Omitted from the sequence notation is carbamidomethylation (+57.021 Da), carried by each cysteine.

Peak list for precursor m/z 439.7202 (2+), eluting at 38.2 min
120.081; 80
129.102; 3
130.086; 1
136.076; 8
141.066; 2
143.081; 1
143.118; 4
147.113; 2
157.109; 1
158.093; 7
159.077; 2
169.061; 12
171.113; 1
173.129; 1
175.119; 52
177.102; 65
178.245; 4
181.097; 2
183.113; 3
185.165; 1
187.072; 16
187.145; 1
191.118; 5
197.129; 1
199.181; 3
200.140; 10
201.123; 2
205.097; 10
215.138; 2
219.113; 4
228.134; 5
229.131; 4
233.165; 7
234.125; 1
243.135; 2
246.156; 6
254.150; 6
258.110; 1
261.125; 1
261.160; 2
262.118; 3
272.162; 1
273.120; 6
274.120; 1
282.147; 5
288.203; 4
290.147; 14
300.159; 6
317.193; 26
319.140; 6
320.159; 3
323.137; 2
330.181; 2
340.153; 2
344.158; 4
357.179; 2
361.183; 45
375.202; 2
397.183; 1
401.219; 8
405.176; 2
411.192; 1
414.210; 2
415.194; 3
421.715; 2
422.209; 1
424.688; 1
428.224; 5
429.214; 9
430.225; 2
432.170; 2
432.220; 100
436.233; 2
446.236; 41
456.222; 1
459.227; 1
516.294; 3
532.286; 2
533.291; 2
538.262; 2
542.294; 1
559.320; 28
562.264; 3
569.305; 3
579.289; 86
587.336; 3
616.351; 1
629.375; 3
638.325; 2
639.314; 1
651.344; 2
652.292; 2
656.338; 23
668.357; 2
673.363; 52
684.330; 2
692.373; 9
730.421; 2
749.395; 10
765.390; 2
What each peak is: {"y(1)+ +R": 175.12, "y(2)+ +D": 290.15, "y(3)+ +A": 361.18, "y(4)+ +A": 432.22, "y(5)+ +F": 579.29, "y(6)+ +L": 692.37, "y(7)+ +G": 749.40, "y(7)++": 375.20, "b(2)+ +EG": 187.07, "b(3)+ +L": 300.16, "y(1)-H2O+": 157.11, "y(1)-NH3+": 158.09, "y(2)-NH3+": 273.12, "y(3)-NH3+": 344.16, "y(4)-H2O+": 414.21, "y(4)-NH3+": 415.19, "y(5)-NH3+": 562.26, "b(2)-H2O+": 169.06, "b(3)-H2O+": 282.15, "b(4)-H2O+": 429.21, "a(2)+": 159.08, "a(3)+": 272.16, "int(AA)": 143.08, "int(GL-CO)": 143.12, "int(GL)": 171.11, "int(FA-CO)": 191.12, "int(FA)": 219.11, "int(LF-CO)": 233.17, "int(AAD)": 258.11, "int(LF)": 261.16, "int(FAAD)": 405.18, "imm F": 120.08}
Suggested sequence: EGLFAADR - fairly confident, 90%
PTMs: none | Elemental formula: C38H59N11O13 | Monoisotopic mass: 877.4294 Da | Mass error: -4.0 ppm | Backbone bonds with an ion: 7 of 7 | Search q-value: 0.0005 | Measured neutral mass: 877.426 Da
Probably mixed in: GFNLEAAR (2+, m/z 439.23): b(2)+ 205.10, y(2)+ 246.16, y(3)+ 317.19, b(3)+ 319.14, y(4)+ 446.24, y(5)+ 559.32, y(6)+ 673.36

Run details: Biological source: Moorella thermoacetica ATCC 39073. Recorded for this sample: strain: ATCC 39073. Proteins were subjected to digestion with trypsin. Instrument: Orbitrap Fusion Lumos; fragmentation: HCD.